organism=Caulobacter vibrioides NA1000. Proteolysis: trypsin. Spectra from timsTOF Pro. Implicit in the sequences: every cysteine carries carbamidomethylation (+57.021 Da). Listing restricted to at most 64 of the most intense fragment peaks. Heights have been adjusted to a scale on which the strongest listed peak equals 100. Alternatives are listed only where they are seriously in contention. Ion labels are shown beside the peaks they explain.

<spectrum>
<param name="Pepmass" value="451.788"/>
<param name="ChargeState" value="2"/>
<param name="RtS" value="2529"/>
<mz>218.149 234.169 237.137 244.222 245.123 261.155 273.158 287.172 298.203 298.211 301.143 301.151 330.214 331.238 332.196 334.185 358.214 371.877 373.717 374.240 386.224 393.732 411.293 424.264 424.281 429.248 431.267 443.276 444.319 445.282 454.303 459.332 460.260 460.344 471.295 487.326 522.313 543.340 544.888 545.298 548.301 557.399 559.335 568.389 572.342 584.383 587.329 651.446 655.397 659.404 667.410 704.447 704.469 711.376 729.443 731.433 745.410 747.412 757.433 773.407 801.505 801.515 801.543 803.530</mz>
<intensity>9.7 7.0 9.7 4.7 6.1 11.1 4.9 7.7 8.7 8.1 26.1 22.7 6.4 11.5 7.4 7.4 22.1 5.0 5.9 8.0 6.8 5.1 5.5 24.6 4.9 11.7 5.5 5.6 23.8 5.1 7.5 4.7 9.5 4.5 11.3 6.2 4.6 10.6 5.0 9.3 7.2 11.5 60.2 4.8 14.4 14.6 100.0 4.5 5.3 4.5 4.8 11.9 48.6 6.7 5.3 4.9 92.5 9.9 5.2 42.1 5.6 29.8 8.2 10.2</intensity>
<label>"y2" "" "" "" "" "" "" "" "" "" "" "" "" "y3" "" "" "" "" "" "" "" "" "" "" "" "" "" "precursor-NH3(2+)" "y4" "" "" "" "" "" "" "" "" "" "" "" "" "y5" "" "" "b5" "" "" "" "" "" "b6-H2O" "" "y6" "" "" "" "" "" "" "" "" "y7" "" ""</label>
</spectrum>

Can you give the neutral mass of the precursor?
901.561 Da, from (m/z − 1.00728) × 2.

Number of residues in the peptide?
Residues: 8.

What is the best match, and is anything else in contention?
TPFILLAK
Estimated probability: 0.99